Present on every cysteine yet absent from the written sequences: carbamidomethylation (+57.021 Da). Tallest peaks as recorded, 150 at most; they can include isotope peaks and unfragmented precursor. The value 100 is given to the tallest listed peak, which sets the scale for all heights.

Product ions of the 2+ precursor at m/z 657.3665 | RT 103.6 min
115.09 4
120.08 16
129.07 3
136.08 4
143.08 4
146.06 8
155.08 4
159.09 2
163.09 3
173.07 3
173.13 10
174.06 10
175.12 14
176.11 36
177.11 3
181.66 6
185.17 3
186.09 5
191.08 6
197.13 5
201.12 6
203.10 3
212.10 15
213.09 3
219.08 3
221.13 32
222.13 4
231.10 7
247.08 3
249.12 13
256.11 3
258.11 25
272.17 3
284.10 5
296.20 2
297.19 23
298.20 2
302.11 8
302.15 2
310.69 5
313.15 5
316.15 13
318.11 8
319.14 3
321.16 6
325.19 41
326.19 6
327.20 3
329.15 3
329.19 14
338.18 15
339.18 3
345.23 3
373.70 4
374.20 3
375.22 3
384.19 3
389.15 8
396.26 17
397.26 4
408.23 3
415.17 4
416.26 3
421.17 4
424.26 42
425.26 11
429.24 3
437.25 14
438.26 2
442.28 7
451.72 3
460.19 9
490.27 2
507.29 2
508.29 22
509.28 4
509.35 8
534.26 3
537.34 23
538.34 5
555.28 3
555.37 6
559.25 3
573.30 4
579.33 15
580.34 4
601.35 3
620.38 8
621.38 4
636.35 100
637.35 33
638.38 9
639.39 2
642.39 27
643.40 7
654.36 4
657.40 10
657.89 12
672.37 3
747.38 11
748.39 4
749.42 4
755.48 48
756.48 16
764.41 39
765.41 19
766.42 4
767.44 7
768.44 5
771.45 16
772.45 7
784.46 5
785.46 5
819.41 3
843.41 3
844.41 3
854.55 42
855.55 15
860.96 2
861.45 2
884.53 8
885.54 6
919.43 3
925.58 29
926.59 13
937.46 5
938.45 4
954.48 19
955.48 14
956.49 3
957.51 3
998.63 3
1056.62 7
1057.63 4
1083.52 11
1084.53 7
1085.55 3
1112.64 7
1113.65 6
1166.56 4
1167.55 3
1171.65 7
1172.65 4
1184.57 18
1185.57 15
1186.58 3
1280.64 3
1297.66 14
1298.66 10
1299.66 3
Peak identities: y1 at 175.12; y2 at 272.17; y3 at 329.19; y4 at 442.28; y5 at 555.37; y6 at 642.39; y7 at 755.48; y8 at 854.55; y9 at 925.58; y10 at 1056.62; y11 at 1171.65; b2 at 143.08; b3 at 258.11; b4 at 389.15; b5 at 460.19; b6 at 559.25; a2 at 115.09; internal-ADM at 318.11; y6+i at 643.40; y7+i at 756.48; y8+i at 855.55; y9+i at 926.59; y10+i at 1057.63; y11+i at 1172.65
Leading candidate: AADMAVLSLLGPR, near certain
Mods: none; Chemical formula: C57H100N16O17S; Explained intensity: 23%; Bonds covered: 11 of 12; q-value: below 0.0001; Taxon: Mycobacterium tuberculosis
Likely interfering peptide: SIDLINQLAGLR, charge 2, m/z 656.88; its peaks: b2 at 201.12; b3 at 316.15; y3 at 345.23; y4 at 416.26; b4 at 429.24; y6 at 657.40; y7 at 771.45; y8 at 884.53; y10 at 1112.64

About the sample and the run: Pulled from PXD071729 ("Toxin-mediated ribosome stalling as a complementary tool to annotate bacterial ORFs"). The sample was prepared from Mycobacterium tuberculosis H37Rv. Cleaved with trypsin. Spectra were acquired on Orbitrap Eclipse.